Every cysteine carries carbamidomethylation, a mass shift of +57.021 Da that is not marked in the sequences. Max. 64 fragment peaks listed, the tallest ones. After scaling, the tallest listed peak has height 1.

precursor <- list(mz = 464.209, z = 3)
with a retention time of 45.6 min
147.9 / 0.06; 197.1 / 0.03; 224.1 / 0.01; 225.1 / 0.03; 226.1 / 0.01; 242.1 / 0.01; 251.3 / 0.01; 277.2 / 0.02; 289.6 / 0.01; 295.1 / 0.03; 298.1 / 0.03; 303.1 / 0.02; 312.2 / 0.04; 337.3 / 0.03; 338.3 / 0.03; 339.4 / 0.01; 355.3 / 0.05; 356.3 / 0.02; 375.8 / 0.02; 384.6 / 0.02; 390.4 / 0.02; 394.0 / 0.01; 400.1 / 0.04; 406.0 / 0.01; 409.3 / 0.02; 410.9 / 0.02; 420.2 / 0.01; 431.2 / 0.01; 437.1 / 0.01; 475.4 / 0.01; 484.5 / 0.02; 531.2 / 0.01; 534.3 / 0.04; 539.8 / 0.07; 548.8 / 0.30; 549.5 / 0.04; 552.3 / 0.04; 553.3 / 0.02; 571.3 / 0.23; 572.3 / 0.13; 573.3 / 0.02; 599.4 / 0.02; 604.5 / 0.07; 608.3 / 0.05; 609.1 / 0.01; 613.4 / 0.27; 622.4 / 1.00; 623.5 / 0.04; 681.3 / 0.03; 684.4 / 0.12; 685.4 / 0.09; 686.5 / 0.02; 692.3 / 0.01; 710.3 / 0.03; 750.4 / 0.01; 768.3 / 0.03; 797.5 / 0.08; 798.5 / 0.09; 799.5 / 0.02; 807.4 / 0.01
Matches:
#1 IHGEDASKEEFE 99%
PTMs: none
Backbone bonds with an ion: 5 of 11
Protein match: Endoplasmic reticulum chaperone BiP (bip1, P36604)
Protein positions: 612-623
Protein's organism: Schizosaccharomyces pombe
Measured neutral mass: 1389.605 Da
Labelled peaks: 147.9: y1 | 295.1: y2 | 681.3: y5 | 768.3: y6 | 384.6: y6^2 | 552.3: b5 | 312.2: b6^2 | 710.3: b7 | 548.8: b10^2 | 622.4: b11^2 | 613.4: b11-18^2

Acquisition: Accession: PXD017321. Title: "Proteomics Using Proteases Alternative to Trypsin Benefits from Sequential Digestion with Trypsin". The sample was taken from Schizosaccharomyces pombe OY26. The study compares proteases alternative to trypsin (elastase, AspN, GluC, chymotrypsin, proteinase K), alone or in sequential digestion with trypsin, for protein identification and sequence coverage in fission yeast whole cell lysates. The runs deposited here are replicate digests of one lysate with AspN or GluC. Sample conditions: strain: oy26; material: whole cell lysate; extract: in-gel digest with GluC. Digestion was done with Glu-C. Mass spectrometer LTQ Orbitrap Elite, fragmentation CID. Fragment masses are of low resolution, good to about 0.5 m/z.